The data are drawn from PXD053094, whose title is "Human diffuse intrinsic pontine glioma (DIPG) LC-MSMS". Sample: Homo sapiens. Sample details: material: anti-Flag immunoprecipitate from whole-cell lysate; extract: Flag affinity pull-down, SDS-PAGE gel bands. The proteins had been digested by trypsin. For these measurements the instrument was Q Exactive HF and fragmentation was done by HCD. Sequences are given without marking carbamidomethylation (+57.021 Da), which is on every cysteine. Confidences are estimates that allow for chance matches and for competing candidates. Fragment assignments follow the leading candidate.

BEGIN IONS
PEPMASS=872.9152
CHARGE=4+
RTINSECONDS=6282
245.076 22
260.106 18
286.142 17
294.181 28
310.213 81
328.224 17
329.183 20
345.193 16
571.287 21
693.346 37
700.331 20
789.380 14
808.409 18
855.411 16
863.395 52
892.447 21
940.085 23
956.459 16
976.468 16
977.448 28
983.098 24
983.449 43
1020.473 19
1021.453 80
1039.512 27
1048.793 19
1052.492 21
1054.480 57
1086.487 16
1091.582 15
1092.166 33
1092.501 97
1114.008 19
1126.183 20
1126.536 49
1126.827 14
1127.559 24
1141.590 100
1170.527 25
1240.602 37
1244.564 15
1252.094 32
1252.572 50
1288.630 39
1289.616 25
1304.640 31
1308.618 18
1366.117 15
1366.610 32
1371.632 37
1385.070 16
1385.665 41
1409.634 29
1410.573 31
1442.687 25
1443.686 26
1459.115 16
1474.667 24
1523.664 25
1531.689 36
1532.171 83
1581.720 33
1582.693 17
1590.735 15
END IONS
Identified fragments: 294.181 (y2), 571.287 (y5), 700.331 (y6), 863.395 (y7), 976.468 (y8), 1288.630 (y11), 1385.665 (y12), 693.346 (y12++), 1442.687 (y13), 1020.473 (y18++), 1170.527 (y20++), 1252.094 (y21++), 1308.618 (y22++), 1366.117 (y23++), 1409.634 (y24++), 1531.689 (y26++), 328.224 (b3), 310.213 (b3-H2O), 855.411 (b8-H2O), 329.183 (int. NTL), 1366.610 (y23++ iso1), 1443.686 (y13 iso1)
Proposed sequence: ITLVDESDLYNWEVAIFGPPNTLYEGGYFK, carrying a potassium ion in place of a proton (+37.956 Da) at an undetermined site (0.90)
Observed mass: 3487.632 Da